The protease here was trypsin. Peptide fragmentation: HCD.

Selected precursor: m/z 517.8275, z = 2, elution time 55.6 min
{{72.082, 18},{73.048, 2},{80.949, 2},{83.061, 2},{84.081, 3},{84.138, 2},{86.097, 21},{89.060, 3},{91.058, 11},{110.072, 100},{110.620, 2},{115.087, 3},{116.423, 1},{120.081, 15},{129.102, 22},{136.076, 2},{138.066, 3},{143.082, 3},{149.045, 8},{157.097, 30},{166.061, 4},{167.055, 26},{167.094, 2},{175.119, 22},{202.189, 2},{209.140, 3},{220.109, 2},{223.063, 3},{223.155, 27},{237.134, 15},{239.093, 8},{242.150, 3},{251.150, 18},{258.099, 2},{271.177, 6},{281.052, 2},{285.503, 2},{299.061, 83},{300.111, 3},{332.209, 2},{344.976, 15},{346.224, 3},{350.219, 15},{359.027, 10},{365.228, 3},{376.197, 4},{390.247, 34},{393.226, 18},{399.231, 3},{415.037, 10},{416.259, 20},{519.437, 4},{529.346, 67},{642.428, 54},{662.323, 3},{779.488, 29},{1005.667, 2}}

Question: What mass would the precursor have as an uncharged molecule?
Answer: M = (m/z − 1.00728) × 2 = 1033.640 Da.

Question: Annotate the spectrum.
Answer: y1 +R at 175.12, y4 +GAL at 416.26, y5 +I at 529.35, y6 +I at 642.43, y7 +H at 779.49, y7^2 at 390.25, b1 +(+43.01)-L at 157.10, b3 +VH at 393.23, y2-17 at 271.18, y4-17 at 399.23, a1 at 129.10, a3 at 365.23, internal-VH-28 at 209.14, internal-HI-28 at 223.16, internal-VH at 237.13, internal-IGA at 242.15, internal-HI at 251.15, internal-VHI at 350.22, immonium V at 72.08, immonium L/I at 86.10, immonium H at 110.07

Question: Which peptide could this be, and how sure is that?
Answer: (+43.01)-LVHIIGALR
Estimated probability: 0.99

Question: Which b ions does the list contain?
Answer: b1 and b3.

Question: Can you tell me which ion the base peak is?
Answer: The ion immonium H gives the peak at m/z 110.072; it corresponds to the immonium ion of histidine.